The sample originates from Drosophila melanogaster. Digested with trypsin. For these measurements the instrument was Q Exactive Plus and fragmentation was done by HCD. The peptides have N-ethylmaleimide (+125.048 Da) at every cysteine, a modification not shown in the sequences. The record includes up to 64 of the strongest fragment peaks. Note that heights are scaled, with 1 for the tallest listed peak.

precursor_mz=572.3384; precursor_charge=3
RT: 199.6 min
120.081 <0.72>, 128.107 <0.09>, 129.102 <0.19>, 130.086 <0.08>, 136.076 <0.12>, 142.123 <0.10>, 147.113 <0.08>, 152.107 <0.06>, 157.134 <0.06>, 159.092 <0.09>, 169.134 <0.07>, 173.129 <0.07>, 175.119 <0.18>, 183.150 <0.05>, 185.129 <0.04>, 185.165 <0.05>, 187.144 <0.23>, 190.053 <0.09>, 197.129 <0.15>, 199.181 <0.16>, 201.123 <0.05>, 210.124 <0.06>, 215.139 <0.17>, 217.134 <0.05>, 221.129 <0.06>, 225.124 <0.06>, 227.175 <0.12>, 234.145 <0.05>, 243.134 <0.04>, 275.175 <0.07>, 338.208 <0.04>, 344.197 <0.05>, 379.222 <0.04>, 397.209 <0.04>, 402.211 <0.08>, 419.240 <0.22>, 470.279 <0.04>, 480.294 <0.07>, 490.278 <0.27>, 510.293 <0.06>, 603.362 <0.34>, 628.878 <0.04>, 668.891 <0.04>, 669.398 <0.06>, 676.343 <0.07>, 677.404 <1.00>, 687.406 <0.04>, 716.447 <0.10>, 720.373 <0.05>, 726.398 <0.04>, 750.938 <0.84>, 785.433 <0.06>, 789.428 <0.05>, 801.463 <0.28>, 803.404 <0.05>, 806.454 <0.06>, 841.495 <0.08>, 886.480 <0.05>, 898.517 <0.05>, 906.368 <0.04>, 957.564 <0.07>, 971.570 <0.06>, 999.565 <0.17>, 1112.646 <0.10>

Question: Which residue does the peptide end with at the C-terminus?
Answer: Arginine, R.

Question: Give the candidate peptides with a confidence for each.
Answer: LTFPVRDGIILAPFR (0.99)

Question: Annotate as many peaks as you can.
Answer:
175.119 → y1
419.240 → y3
210.124 → y3++
490.278 → y4
603.362 → y5
716.447 → y6
628.878 → y11++
677.404 → y12++
750.938 → y13++
801.463 → y14++
215.139 → b2
886.480 → b8
999.565 → b9
1112.646 → b10
402.211 → y3-NH3
668.891 → y12-NH3++
197.129 → b2-H2O
344.197 → b3-H2O
187.144 → a2
971.570 → a9
157.134 → int(LA-CO)
185.129 → int(LA)
199.181 → int(II-CO)
227.175 → int(II)
120.081 → imm. F
669.398 → y12-NH3++ 13C

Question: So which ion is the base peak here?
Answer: Assignment for m/z 677.404: y12++, i.e. the last 12 residues (PVRDGIILAPFR), charge 2+.

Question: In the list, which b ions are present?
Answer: b2, b8, b9 and b10.

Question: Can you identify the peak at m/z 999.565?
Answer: The ion b9 gives the peak at m/z 999.565; it corresponds to the first 9 residues (LTFPVRDGI), charge 1+.

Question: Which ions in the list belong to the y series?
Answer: y1, y3, y4, y5, y6, y11, y12, y13 and y14.